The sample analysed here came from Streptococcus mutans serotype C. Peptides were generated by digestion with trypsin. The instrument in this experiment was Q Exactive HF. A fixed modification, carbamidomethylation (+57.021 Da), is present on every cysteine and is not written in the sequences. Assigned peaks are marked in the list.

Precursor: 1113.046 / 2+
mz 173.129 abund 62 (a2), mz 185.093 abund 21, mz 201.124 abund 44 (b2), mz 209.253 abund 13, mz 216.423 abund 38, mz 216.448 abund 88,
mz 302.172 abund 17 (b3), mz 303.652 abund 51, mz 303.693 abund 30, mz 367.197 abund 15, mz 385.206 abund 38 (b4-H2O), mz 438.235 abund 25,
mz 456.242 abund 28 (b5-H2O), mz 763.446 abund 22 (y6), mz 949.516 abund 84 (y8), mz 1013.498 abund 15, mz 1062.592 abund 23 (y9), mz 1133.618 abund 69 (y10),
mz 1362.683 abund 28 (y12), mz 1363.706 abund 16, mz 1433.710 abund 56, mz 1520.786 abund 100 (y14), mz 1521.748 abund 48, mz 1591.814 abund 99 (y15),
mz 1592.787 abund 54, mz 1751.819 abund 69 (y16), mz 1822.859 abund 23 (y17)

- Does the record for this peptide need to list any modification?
  None to report.

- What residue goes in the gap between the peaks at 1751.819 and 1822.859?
  The gap is 71.040, which matches alanine (A), residue mass 71.037.

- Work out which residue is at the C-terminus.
  Lysine, written K.

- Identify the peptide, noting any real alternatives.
  1) SITTACASANDAIGEAFREIK 0.99